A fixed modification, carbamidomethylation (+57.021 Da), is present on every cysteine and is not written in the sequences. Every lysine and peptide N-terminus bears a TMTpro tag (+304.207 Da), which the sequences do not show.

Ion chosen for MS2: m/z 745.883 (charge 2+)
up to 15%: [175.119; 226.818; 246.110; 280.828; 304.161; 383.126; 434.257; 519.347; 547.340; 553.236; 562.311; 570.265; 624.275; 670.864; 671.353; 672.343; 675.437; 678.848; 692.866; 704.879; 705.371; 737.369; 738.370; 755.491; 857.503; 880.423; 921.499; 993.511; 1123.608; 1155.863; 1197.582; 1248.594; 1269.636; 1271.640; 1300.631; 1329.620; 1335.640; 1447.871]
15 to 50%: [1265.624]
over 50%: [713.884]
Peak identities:
ion	m/z
y(1) +R	175.119
y(2) +E	304.161
y(4) +HE	570.265
b(1) +E	434.257
b(2) +L	547.340
b(5) +M(ox)VQ	921.499
y(4)-NH3	553.236
y(7)-CH4SO	880.423
y(8)-CH4SO	993.511
b(5)-CH4SO	857.503
b(7)-CH4SO	1123.608
a(2)	519.347
parent-CH4SO 2+	713.884
parent-NH3 2+	737.369
What it could be:
#1 ELM(ox)VQHEER, 90%
Elemental formula: C56[13C]7H104N16[15N]2O21S; Share of listed intensity explained: 58%; Cleavages seen: 5 of 8; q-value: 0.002; Order not fixed by the main ion series: M3-Q5, H6-E7

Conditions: enzyme=trypsin. Mass spectrometer: Orbitrap Fusion Lumos.